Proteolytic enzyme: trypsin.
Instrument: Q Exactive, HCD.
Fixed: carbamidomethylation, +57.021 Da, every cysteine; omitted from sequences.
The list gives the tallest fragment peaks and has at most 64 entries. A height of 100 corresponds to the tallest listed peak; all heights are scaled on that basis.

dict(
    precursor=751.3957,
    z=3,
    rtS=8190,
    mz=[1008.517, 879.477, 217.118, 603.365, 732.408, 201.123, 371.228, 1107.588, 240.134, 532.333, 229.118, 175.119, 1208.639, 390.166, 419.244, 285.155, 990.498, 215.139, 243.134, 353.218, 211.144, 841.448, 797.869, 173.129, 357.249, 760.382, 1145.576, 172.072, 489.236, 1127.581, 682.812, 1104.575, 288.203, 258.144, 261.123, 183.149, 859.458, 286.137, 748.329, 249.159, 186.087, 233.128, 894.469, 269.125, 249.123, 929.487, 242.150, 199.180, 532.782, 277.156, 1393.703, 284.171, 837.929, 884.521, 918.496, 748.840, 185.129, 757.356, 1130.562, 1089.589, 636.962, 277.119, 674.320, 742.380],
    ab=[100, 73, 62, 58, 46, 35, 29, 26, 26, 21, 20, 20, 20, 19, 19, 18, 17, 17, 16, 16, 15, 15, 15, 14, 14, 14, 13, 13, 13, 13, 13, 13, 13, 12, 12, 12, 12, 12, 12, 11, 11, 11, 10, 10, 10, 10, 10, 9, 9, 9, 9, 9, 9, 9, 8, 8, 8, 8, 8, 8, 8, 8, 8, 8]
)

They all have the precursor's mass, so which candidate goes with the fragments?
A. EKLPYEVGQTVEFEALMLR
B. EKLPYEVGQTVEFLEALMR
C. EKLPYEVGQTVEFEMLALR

Which one? A, EKLPYEVGQTVEFEALMLR.

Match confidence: 99%
Identified fragments: int(TV-CO) at 173.129 | y1 at 175.119 | int(LP-CO) at 183.149 | int(AL) at 185.129 | int(GQ) at 186.087 | int(TV) at 201.123 | int(LP) at 211.144 | int(EV) at 229.118 | int(PY-CO) at 233.128 | b2-H2O at 240.134 | int(EF-CO) at 249.123 | b2 at 258.144 | int(PY) at 261.123 | int(EF) at 277.119 | int(VGQ) at 285.155 | int(EVG) at 286.137 | y2 at 288.203 | b3-H2O at 353.218 | b3 at 371.228 | int(PYE) at 390.166 | y3 at 419.244 | int(PYEV) at 489.236 | y4 at 532.333 | y5 at 603.365 | int(PYEVGQ) at 674.320 | y6 at 732.408 | b6-H2O at 742.380 | b6 at 760.382 | b7-H2O at 841.448 | b7 at 859.458 | y7 at 879.477 | y8-H2O at 990.498 | y8 at 1008.517 | y9 at 1107.588 | b10-H2O at 1127.581 | b10 at 1145.576 | y10 at 1208.639 | y12 at 1393.703